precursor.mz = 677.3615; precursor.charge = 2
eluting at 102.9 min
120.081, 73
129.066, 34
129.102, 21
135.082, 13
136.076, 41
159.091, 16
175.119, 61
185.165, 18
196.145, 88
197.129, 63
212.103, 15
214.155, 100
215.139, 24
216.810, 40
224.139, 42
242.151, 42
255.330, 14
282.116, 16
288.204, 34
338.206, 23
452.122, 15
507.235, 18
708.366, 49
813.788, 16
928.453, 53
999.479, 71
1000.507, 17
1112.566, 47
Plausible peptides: {"QILAGYGFSEIR": 0.99}
Mods: none
Formula: C62H96N16O18
Calculated monoisotopic mass: 1352.7089 Da
Mass error: -0.3 ppm
Bonds covered: 6 of 11
Taxon: Proteus mirabilis
Neutral mass: 1352.708 Da
Ions assigned: 175.119 -> y1, 288.204 -> y2, 708.366 -> y6, 928.453 -> y8, 999.479 -> y9, 1112.566 -> y10, 242.151 -> b2, 224.139 -> b2-H2O, 338.206 -> b3-NH3, 214.155 -> a2, 129.066 -> int. AG, 120.081 -> imm. F, 136.076 -> imm. Y

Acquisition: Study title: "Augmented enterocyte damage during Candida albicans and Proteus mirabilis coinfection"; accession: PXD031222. The study covers Candida albicans and Proteus mirabilis HI4320. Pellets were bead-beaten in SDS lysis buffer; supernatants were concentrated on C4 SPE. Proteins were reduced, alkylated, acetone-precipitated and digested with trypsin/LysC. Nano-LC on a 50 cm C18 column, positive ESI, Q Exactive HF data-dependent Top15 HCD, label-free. Sample details: strain: HI4320; medium: KBM cell culture medium; treatment: none (unconditioned medium); time: 5 h. Digestion: trypsin. MS/MS acquired on Q Exactive HF.